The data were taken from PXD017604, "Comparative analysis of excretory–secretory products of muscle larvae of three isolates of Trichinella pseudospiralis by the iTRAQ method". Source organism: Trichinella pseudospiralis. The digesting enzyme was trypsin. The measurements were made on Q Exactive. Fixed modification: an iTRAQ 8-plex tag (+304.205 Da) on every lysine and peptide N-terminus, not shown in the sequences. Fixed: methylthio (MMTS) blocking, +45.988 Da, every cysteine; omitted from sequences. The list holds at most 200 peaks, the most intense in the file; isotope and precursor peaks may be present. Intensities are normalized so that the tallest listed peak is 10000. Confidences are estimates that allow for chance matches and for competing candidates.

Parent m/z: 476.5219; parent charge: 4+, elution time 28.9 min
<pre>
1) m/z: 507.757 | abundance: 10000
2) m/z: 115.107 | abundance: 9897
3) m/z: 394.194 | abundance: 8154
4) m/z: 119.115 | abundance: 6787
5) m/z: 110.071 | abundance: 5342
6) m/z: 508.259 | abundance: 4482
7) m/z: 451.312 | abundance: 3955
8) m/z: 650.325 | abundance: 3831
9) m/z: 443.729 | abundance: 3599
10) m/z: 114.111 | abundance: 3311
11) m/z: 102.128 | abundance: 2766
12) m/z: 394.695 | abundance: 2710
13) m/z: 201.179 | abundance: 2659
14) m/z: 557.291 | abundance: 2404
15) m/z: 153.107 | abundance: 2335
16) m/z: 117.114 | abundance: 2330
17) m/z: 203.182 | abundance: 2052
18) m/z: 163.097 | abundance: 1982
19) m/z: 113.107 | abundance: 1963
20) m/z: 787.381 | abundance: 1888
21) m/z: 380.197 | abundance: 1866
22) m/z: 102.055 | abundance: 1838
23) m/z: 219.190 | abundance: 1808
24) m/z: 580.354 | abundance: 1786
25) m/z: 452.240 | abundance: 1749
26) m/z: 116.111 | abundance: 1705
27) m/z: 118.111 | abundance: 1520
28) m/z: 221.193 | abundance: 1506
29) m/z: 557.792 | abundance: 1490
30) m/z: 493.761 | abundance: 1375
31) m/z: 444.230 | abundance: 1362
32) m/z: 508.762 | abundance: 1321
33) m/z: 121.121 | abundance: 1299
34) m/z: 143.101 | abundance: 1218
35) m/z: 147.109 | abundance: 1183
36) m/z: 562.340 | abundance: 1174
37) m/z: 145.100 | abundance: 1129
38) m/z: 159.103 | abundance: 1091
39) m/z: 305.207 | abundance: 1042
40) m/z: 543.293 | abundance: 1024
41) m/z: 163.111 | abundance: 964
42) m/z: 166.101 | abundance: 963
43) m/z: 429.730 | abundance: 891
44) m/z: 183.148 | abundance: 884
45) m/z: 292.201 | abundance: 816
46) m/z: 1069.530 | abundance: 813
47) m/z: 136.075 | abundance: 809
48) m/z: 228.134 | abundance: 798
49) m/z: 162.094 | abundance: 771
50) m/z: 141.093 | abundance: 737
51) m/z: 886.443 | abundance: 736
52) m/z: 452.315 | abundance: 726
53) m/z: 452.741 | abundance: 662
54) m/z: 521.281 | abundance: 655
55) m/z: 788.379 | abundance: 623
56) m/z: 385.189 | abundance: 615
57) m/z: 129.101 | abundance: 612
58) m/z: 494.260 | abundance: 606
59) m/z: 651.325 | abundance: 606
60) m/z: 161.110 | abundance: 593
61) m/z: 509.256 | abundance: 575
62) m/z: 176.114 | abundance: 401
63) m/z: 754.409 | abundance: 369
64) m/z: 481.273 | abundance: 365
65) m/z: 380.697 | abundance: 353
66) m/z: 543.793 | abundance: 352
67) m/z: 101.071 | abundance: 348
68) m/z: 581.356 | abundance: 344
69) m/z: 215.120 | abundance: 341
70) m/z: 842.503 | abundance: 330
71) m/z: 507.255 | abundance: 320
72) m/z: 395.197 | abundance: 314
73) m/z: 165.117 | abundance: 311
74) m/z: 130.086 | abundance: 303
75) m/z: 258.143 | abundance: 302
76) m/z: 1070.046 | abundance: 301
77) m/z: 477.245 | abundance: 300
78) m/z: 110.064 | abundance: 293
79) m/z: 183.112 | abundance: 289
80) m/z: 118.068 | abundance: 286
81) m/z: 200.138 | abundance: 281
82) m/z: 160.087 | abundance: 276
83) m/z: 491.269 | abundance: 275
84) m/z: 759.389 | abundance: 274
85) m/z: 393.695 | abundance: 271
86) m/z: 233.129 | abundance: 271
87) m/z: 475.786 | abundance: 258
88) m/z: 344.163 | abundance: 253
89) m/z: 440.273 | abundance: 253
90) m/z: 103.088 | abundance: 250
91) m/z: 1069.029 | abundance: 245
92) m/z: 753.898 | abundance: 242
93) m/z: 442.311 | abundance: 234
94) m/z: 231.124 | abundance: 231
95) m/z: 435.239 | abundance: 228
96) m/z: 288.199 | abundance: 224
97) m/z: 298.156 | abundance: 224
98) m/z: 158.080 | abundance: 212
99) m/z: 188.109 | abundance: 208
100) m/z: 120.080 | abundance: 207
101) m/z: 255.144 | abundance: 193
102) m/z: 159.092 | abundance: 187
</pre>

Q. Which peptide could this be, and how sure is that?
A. SEEHVQVPLEK (0.99)

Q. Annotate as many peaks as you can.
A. 101.071 Imm-Q, 102.055 Imm-E, 110.071 Imm-H, 113.107 reporter, 114.111 reporter, 115.107 reporter, 116.111 reporter, 117.114 reporter, 118.111 reporter, 119.115 reporter, 121.121 reporter, 200.138 int. VQ-CO, 228.134 int. VQ, 305.207 whole tag, 385.189 b4-H2O²⁺, 394.194 b4²⁺, 394.695 b4²⁺+i, 395.197 b4²⁺+2i, 443.729 b5²⁺, 444.230 b5²⁺+i, 451.312 y1, 452.315 y1+i, 507.757 b6²⁺, 508.259 b6²⁺+i, 508.762 b6²⁺+2i, 521.281 b2, 557.291 b7²⁺, 557.792 b7²⁺+i, 562.340 y2-H2O, 580.354 y2, 581.356 y2+i, 650.325 b3, 651.325 b3+i, 759.389 a4, 787.381 b4, 788.379 b4+i, 886.443 b5